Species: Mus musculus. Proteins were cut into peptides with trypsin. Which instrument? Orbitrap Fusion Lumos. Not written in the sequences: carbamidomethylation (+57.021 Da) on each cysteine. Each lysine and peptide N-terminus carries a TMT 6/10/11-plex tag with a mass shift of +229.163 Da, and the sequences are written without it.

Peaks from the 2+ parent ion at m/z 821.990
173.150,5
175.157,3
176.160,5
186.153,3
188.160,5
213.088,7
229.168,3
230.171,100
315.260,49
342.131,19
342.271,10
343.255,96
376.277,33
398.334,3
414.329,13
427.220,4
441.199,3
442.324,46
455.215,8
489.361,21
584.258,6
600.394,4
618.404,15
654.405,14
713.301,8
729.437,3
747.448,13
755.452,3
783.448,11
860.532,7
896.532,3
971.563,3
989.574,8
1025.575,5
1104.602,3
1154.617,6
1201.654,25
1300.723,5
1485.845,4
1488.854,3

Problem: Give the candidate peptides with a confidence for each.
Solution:
* IVPDEIEEIK (almost certain, 99%)

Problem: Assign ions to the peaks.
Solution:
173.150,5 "?"
175.157,3 "?"
176.160,5 "?"
186.153,3 "?"
188.160,5 "?"
213.088,7 "internal-PD"
229.168,3 "?"
230.171,100 "intact tag"
315.260,49 "a1"
342.131,19 "internal-PDE"
342.271,10 "?"
343.255,96 "b1"
376.277,33 "y1"
398.334,3 "?"
414.329,13 "a2"
427.220,4 "?"
441.199,3 "internal-VPDE"
442.324,46 "b2"
455.215,8 "internal-PDEI"
489.361,21 "y2"
584.258,6 "internal-PDEIE"
600.394,4 "y3-H2O"
618.404,15 "y3"
654.405,14 "b4"
713.301,8 "internal-PDEIEE"
729.437,3 "y4-H2O"
747.448,13 "y4"
755.452,3 "a5"
783.448,11 "b5"
860.532,7 "y5"
896.532,3 "b6"
971.563,3 "y6-H2O"
989.574,8 "y6"
1025.575,5 "b7"
1104.602,3 "y7"
1154.617,6 "b8"
1201.654,25 "y8"
1300.723,5 "y9"
1485.845,4 "?"
1488.854,3 "?"

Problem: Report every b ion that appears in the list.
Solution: b1, b2, b4, b5, b6, b7 and b8.

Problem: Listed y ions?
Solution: y1, y2, y3, y4, y5, y6, y7, y8 and y9.